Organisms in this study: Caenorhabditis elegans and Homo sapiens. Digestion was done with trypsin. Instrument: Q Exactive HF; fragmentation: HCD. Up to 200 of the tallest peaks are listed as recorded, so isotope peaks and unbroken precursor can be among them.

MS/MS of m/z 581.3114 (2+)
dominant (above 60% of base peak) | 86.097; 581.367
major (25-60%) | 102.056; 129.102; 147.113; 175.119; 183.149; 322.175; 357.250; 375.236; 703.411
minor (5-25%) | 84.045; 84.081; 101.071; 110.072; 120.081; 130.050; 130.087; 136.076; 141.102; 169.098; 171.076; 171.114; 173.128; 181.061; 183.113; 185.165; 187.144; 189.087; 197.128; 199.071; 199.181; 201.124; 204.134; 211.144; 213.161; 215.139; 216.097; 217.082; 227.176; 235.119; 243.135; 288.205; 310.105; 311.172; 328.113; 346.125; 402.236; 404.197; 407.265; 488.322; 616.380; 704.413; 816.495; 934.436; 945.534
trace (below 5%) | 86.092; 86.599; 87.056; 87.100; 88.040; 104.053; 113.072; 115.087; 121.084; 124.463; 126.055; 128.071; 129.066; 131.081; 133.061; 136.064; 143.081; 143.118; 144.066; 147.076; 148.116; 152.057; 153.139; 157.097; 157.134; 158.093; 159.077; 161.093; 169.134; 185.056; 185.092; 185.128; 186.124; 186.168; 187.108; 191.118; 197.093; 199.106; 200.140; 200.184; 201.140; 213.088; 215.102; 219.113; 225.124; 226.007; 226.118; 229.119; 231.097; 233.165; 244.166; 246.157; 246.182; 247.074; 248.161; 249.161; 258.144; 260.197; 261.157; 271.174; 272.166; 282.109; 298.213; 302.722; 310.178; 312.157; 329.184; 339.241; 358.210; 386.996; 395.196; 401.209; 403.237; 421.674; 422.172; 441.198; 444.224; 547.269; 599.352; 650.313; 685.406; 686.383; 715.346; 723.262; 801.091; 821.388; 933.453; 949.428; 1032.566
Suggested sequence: ESELSQISIR
Match confidence: 99%
Modifications: none | Formula: C48H84N14O19 | Monoisotopic mass: 1160.6037 Da | Matched intensity: 37% | Bonds covered: 9 of 9 | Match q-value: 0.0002 | Neutral mass: 1160.608 Da | Stretches of unproven order: none
Annotation:
mz,ion
175.119,y1
288.205,y2
375.236,y3
488.322,y4
616.380,y5
703.411,y6
816.495,y7
945.534,y8
1032.566,y9
217.082,b2
346.125,b3
158.093,y1-17
271.174,y2-17
358.210,y3-17
599.352,y5-17
685.406,y6-18
686.383,y6-17
199.071,b2-18
328.113,b3-18
441.198,b4-18
102.056,a1
189.087,a2
311.172,LSQ-18 internal
329.184,LSQ internal
84.045,immonium E-18
86.097,immonium L/I
101.071,immonium Q
87.100,immonium L/I isotope
704.413,y6 isotope